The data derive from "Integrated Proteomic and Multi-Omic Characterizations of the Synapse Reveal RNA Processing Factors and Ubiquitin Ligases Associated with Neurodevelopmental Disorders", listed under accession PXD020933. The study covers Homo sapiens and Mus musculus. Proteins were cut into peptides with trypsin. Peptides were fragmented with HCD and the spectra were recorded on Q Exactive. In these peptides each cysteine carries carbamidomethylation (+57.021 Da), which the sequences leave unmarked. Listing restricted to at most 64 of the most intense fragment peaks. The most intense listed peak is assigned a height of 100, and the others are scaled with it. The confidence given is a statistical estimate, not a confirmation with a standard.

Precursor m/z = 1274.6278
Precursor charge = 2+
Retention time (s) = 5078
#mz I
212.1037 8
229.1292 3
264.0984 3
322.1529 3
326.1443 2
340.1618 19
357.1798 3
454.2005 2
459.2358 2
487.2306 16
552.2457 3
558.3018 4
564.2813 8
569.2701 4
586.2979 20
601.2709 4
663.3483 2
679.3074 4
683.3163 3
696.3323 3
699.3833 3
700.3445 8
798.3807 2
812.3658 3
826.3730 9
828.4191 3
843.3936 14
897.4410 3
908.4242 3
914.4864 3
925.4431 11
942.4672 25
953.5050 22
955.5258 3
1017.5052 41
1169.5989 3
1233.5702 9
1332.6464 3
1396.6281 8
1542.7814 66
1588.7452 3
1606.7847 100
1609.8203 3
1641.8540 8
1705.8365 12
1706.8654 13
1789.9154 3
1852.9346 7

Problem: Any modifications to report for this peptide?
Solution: Yes. What should be reported: oxidation on M20.

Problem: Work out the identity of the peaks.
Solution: y2 (322.1529); y4 (564.2813); y5 (663.3483); y8 (1017.5052); y10 (1233.5702); y11 (1396.6281); y13 (1606.7847); y14 (1705.8365); y15 (1852.9346); b3 (357.1798); b6 (696.3323); b7 (843.3936); b8 (942.4672); y8-CH4SO (953.5050); y11-CH4SO (1332.6464); y13-CH4SO (1542.7814); y13-H2O (1588.7452); y14-CH4SO (1641.8540); b6-NH3 (679.3074); b7-NH3 (826.3730); b8-NH3 (925.4431); internal-NP (212.1037); internal-NPN (326.1443); internal-PNQ (340.1618); internal-NPNQ (454.2005); internal-PNQF (487.2306); internal-PNQFV (586.2979)

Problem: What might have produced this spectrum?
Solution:
- IENPNQFVPLYTDPQEVLEM[Oxidation]R (confidence 99%)

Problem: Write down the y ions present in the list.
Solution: y2, y4, y5, y8, y10, y11, y13, y14 and y15.

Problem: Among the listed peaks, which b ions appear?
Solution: b3, b6, b7 and b8.

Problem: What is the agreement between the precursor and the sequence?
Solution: +3.7 ppm, based on a calculated m/z of 1274.6230.